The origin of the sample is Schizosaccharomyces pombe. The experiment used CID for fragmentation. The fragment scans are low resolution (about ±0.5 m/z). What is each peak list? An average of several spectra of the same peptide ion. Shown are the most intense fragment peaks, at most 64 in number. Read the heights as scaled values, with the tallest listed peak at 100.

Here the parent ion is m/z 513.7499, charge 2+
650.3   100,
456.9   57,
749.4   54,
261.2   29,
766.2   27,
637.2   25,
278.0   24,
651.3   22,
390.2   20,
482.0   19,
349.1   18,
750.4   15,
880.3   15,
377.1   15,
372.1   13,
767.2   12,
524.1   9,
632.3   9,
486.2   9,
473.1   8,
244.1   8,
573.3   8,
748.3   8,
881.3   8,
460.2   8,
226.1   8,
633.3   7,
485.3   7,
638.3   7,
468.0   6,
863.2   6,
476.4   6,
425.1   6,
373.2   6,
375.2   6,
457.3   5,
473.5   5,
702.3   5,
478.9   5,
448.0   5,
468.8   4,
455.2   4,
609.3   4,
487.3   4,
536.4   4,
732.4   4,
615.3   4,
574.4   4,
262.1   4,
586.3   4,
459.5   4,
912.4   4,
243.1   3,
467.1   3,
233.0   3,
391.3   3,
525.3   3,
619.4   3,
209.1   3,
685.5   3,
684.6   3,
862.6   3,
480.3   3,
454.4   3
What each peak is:
y2 +NK 261.2
y3 +E 390.2
y5 +M[+15.9949]L 650.3
y6 +V 749.4
y7 +Y 912.4
y7++ 456.9
b3 +GGY 278.0
b4 +V 377.1
b5 +M[+15.9949] 524.1
b6 +L 637.2
b7 +E 766.2
b8 +N 880.3
y2-NH3 244.1
y3-H2O 372.1
y4-NH3 486.2
y5-H2O 632.3
b7-H2O 748.3
b8-NH3 863.2
a4 349.1
y3 iso1 391.3
y4-NH3 iso1 487.3
b6 iso1 638.3
y5 iso1 651.3
y6 iso1 750.4
b7 iso1 767.2
b8 iso1 881.3
First choice: GGYVM[+15.9949]LENK
Posterior probability: 99%
PTMs: oxidation on M5; Molecular formula: C44H71N11O15S; Calculated mass: 1025.4852 Da; Share of listed intensity explained: 73%; Backbone bonds with an ion: 7 of 8; Protein: Probable transketolase (SPBC2G5.05, Q9URM2); Species: Schizosaccharomyces pombe; Order taken from the database: none